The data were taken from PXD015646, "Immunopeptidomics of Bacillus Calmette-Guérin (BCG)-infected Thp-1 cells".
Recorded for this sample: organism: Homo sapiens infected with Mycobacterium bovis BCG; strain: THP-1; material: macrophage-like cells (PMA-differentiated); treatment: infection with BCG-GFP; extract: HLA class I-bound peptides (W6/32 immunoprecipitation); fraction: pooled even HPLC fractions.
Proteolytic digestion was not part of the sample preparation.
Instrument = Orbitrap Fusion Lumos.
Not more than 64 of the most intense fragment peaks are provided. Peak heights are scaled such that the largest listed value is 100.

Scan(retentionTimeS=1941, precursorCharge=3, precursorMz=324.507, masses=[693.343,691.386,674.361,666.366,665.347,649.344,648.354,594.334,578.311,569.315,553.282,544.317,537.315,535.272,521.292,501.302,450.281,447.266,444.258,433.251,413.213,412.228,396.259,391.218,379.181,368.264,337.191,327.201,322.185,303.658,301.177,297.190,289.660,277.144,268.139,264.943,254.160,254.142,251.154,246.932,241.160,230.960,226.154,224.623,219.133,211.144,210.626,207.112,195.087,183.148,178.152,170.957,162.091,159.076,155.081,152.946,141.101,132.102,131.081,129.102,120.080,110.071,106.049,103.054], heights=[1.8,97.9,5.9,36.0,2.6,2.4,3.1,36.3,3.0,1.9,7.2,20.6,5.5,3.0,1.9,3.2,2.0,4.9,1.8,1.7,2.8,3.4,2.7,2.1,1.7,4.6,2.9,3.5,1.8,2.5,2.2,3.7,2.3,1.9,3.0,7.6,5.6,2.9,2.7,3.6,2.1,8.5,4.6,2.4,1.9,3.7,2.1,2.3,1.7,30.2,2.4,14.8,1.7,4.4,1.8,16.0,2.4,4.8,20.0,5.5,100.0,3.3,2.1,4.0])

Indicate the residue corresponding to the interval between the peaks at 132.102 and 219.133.
The spacing comes out at 87.031. That corresponds to serine (S), residue mass 87.032.

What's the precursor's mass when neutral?
The value is 970.499 Da, the product of (m/z − 1.00728) and 3.

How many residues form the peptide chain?
9 residues long.

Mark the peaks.
132.102 y1 +L
219.133 y2 +S
413.213 y4 +HG
207.112 y4²⁺
569.315 y5 +R
666.366 y6 +P
648.354 y6-H2O
649.344 y6-NH3
391.218 int. PRH
412.228 int. SAPR
535.272 int. PRHGS
110.071 imm. H
120.080 imm. F

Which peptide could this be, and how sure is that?
FSAPRHGSL 0.98

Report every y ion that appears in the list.
y1, y2, y4, y5 and y6.

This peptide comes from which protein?
Large ribosomal subunit protein uL3 (RPL3, P39023, Homo sapiens), residues 6 to 14.

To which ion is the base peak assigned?
m/z 120.080 represents imm. F, namely the immonium ion of phenylalanine.